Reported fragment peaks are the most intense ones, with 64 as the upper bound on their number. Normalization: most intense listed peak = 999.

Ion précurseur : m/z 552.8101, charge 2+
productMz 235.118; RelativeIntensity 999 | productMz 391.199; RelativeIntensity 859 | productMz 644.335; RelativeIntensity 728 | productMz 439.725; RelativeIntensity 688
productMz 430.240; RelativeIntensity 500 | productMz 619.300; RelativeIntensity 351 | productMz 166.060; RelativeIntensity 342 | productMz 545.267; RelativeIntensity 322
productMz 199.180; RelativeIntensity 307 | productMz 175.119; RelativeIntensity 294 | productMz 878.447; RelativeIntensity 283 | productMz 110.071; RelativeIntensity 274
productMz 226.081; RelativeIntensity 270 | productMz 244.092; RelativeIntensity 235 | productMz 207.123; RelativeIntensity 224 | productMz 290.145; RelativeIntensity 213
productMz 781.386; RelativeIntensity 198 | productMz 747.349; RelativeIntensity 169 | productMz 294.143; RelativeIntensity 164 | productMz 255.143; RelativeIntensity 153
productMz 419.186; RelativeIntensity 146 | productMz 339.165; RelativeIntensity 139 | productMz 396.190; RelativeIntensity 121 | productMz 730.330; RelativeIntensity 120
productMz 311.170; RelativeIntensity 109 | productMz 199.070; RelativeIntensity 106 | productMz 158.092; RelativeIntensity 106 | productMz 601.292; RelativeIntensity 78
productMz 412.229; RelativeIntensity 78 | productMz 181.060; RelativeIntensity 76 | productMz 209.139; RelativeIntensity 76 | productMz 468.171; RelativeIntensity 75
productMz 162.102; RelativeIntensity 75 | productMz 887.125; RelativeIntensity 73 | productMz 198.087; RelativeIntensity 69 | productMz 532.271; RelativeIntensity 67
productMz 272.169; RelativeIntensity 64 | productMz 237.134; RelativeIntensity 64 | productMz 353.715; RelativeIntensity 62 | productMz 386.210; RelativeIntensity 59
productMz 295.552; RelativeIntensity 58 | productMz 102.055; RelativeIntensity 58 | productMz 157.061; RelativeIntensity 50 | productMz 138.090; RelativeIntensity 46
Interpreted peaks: 175.119 y1, 272.169 y2, 430.240 y4, 545.267 y5, 644.335 y6, 781.386 y7, 391.199 y7²⁺, 878.447 y8, 439.725 y8²⁺, 158.092 y1-NH3, 255.143 y2-NH3, 412.229 y4-H2O, 199.180 a2, 207.123 int(PH-CO), 209.139 int(HV-CO), 235.118 int(PH), 237.134 int(HV), 110.071 Imm-H
Proposed sequence: LIPHVDGTPR (prob. 0.99)
Molecular formula: C49H81N15O14; Calculated monoisotopic mass: 1103.6087 Da; Precursor mass error: -2.8 ppm; Backbone bonds with an ion: 7 of 9; Order not shown by the fragments: G7-T8

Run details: Enzymatic digestion was performed using trypsin. Fragmentation by HCD; spectra measured on Q Exactive.